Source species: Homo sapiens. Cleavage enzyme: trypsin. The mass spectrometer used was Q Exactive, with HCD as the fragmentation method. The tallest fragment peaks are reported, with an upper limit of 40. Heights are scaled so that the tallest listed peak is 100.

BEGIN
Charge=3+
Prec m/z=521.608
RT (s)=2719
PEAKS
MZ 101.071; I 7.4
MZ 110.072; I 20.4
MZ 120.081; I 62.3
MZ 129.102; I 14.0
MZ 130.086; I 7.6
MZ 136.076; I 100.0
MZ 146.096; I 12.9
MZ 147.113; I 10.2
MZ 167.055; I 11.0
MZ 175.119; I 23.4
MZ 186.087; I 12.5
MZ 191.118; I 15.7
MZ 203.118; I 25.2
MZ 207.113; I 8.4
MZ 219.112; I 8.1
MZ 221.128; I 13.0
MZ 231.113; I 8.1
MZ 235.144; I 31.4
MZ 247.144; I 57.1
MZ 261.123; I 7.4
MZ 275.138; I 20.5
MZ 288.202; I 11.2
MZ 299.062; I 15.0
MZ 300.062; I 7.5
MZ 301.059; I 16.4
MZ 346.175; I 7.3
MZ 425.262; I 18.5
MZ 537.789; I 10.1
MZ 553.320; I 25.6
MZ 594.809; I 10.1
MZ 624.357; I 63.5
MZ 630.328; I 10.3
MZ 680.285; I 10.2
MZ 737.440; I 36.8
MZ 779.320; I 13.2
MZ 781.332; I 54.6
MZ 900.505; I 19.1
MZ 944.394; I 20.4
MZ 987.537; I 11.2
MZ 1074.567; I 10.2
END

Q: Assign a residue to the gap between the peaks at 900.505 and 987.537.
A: gap=87.032; residue=serine (S); residue mass=87.032

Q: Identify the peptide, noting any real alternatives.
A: AFNSRSYLIAHQR (good, 85%) or something unlisted (speculative, 15%)

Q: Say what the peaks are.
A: imm(Q) = 101.07, imm(H) = 110.07, imm(F) = 120.08, imm(Y) = 136.08, y1 = 175.12, a2 = 191.12, b2 = 219.11, y5 = 624.36, y6 = 737.44, y7 = 900.51, y8 = 987.54

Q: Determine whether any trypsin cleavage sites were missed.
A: Missed sites: 1, after R5.

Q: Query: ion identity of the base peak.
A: mz=136.076; ion=imm(Y); description=the immonium ion of tyrosine

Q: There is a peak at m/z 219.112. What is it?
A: m/z: 219.112 | Ion: b2 | Description: the first 2 residues (AF), charge 1+

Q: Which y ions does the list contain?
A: y1, y5, y6, y7 and y8.